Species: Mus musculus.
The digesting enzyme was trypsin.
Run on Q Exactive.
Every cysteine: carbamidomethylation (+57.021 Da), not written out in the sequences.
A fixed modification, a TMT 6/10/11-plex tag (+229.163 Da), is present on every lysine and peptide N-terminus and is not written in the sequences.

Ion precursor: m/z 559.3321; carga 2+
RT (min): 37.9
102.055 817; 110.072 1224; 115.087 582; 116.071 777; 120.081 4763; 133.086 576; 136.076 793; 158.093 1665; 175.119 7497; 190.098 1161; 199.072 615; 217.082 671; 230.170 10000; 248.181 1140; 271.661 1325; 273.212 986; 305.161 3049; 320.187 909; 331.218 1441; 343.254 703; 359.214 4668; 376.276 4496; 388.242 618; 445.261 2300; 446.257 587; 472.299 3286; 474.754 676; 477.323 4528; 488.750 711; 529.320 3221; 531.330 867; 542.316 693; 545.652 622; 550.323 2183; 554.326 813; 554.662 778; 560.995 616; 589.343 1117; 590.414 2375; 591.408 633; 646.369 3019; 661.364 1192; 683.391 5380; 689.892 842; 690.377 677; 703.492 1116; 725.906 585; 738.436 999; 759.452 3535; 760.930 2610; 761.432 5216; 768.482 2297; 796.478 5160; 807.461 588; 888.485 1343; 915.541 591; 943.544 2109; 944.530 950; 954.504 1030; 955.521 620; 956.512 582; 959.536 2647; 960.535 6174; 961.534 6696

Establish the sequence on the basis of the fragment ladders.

The precursor at m/z 559.3321 with charge 2+ has a neutral mass of 1116.650 Da.

Reading from the C-terminal end, the y series starts at water plus a proton (19.018):
y1 175.119: +156.101 = R
y? 589.343: +414.224 = residues left unassigned
y? 646.369: +57.026 = G
y? 759.452: +113.083 = L/I
Remainder from the last y ion to MH+: 358.20 = E with the terminal +229.16

Take a proton (1.007) as the start and read the b series from the N-terminus:
b1 359.214: +358.207 = E with the terminal +229.16
b2 472.299: +113.085 = L/I
b3 529.320: +57.021 = G
b5 683.391: +154.071 = possibly G + P
b6 796.478: +113.087 = L/I
b7 943.544: +147.066 = F
MH+ - H2O - last b ion: 156.10 = R

The steps fix ELG<gap 154.071>LFR, where a mass stands for residues that they leave open. Each L may be isoleucine.

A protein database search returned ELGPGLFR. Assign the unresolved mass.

PG accounts for the 154.071 gap (calc. 154.074).
Calculated mass 1116.649 Da; observed 1116.650 Da.

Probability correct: 0.99
Annotation:
102.055,E immonium
120.081,F immonium
158.093,y1-NH3
175.119,y1
230.170,whole tag
305.161,y2-NH3
331.218,a1
359.214,b1
472.299,b2
529.320,b3
550.323,p-H2O++
589.343,y5
646.369,y6
683.391,b5
759.452,y7
768.482,a6
796.478,b6
943.544,b7